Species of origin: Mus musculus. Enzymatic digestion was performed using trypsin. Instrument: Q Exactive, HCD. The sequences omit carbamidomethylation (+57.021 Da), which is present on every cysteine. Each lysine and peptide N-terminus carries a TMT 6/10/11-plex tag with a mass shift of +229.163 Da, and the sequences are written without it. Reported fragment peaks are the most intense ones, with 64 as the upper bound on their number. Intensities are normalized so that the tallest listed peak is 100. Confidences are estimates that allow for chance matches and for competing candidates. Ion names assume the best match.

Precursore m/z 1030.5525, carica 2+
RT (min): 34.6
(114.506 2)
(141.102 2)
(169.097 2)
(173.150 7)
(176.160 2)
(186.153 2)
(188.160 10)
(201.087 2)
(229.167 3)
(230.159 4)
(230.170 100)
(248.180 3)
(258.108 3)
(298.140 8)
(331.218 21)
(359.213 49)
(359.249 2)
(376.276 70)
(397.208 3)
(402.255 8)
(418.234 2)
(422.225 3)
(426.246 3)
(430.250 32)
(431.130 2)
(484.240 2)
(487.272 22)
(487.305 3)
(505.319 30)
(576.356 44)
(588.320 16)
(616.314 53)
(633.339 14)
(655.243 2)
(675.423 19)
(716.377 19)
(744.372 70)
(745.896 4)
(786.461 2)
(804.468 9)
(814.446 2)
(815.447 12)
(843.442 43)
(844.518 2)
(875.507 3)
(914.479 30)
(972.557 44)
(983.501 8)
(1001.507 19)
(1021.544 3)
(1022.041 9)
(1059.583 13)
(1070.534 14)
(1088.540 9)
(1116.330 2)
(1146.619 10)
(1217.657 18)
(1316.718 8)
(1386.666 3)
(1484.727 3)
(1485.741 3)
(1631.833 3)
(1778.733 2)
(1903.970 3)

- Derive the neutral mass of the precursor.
  2059.090 Da, where the mass equals 2 times (m/z − 1.00728).

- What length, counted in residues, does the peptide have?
  It contains 16 residues.

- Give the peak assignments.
  PA-CO internal (141.102), PA internal (169.097), AE internal (201.087), tag ion (230.170), EQ internal (258.108), PAE internal (298.140), a(1) (331.218), b(1) (359.213), y(1)-NH3 (359.249), y(1) (376.276), PAEV internal (397.208), a(2) (402.255), b(2) (430.250), b(3) (487.272), y(2)-H2O (487.305), y(2) (505.319), y(3) (576.356), a(4) (588.320), b(4) (616.314), y(4) (675.423), a(5) (716.377), b(5) (744.372), y(5)-H2O (786.461), y(5) (804.468), a(6) (815.447), b(6) (843.442), y(6) (875.507), b(7) (914.479), y(7) (972.557), b(8)-H2O (983.501), b(8) (1001.507), precursor-H2O^2+ (1021.544), precursor-NH3^2+ (1022.041), y(8) (1059.583), b(9)-H2O (1070.534), b(9) (1088.540), y(9) (1146.619), y(10) (1217.657), y(11) (1316.718)

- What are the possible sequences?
  EAGEQVASSPAEVAEK
Probability: 99%

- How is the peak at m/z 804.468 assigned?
  m/z 804.468 is identified as y(5), representing the last 5 residues (EVAEK), charge 1+.

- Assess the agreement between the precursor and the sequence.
  The calculated m/z comes out at 1030.5492, for an error of +3.2 ppm.

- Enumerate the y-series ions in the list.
  y1, y2, y3, y4, y5, y6, y7, y8, y9, y10 and y11.

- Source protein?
  3-hydroxyisobutyrate dehydrogenase, mitochondrial (Hibadh, Q99L13), residues 79 to 94.